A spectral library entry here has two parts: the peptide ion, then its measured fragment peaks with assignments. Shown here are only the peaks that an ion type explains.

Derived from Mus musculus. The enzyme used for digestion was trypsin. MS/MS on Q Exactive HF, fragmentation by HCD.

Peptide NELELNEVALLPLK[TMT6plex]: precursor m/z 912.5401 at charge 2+
102.055	6	Imm-E
185.129	3	internal-AL
215.139	4	internal-EL-CO
216.098	14	a2+
225.123	6	internal-EL-H2O
226.082	10	b2-H2O+
228.134	5	internal-LN
230.170	29	intact tag
243.134	12	internal-EL
244.093	47	b2+
300.155	3	internal-EVA
329.182	3	a3+
339.166	8	b3-H2O+
340.150	6	b3-NH3+
343.161	7	internal-NEV
356.218	3	internal-LEL
357.177	28	b3+
376.276	47	y1+
414.198	5	internal-NEVA
468.209	4	b4-H2O+
469.193	3	b4-NH3+
486.219	12	b4+
489.360	8	y2+
586.413	100	y3+
599.304	3	b5+
699.497	21	y4+
812.581	6	y5+
883.618	9	y6+
982.687	3	y7+
Posterior probability: 99%

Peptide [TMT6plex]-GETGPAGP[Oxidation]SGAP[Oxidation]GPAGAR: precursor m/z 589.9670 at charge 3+
143.081	12	internal-GP[Oxidation]-CO
155.081	7	internal-GP
171.076	18	internal-GP[Oxidation]
173.092	14	internal-P[Oxidation]S-CO
175.119	18	y1+
183.076	12	internal-P[Oxidation]S-H2O
201.087	8	internal-P[Oxidation]S
226.118	6	internal-GPA
230.170	19	intact tag
236.137	10	y5++
240.098	25	internal-GP[Oxidation]S-H2O
258.108	17	internal-GP[Oxidation]S
321.172	9	y7++
339.166	9	internal-PAGP[Oxidation]
374.214	8	y4+
388.239	7	a2+
416.234	13	b2+
471.267	16	y5+
517.282	13	b3+
528.289	16	y6+
546.309	8	a4+
556.292	15	b4-H2O+
574.303	80	b4+
624.309	13	y7-NH3+
641.336	100	y7+
671.355	9	b5+
712.373	8	y8+
714.398	29	a6+
742.393	40	b6+
769.395	26	y9+
799.414	46	b7+
856.427	14	y10+
969.474	23	y11+
1026.495	9	y12+
Posterior probability: 90%

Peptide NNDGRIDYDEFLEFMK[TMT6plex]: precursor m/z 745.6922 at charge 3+
102.055	12	Imm-E
120.081	100	Imm-F
136.076	10	Imm-Y
212.067	5	b2-NH3+
215.139	6	internal-LE-CO
230.170	31	intact tag
243.134	7	internal-LE
245.077	6	internal-DE
376.276	65	y1+
442.241	7	internal-DGRI
507.316	59	y2+
654.385	50	y3+
765.417	7	y4-H2O+
783.427	29	y4+
785.354	12	b7+
896.511	8	y5+
1046.418	7	b9-NH3+
1063.444	26	b9+
1164.492	8	a10+
1175.460	5	b10-NH3+
1192.487	29	b10+
1311.560	9	a11+
1339.556	8	b11+
Posterior probability: 99%

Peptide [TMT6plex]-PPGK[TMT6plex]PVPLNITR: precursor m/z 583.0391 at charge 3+
158.092	8	y1-NH3+
175.119	40	y1+
230.170	100	intact tag
259.140	8	y2-NH3+
325.187	10	internal-PLN
419.781	18	b4++
517.842	23	b6++
622.910	8	b8++
679.932	20	b9++
710.946	14	y11++
713.431	20	y6+
909.551	34	y8+
1420.887	13	y11+
Posterior probability: 99%

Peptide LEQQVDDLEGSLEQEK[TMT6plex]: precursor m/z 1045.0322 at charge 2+
101.071	59	Imm-Q
215.139	37	a2+
230.170	79	intact tag
240.098	81	internal-EQ-H2O
243.134	48	b2+
257.124	60	internal-QQ
258.108	19	internal-EQ
330.129	19	internal-VDD
344.145	10	internal-DDL
368.156	25	internal-EQQ-H2O
371.192	45	b3+
376.275	90	y1+
386.167	12	internal-EQQ
499.251	24	b4+
505.318	56	y2+
616.350	16	y3-NH3+
633.377	64	y3+
744.409	12	y4-H2O+
762.419	53	y4+
875.503	38	y5+
962.534	25	y6+
1019.557	100	y7+
1130.589	16	y8-H2O+
1148.600	48	y8+
1261.683	27	y9+
1376.709	17	y10+
1491.737	30	y11+
1590.801	12	y12+
Posterior probability: 99%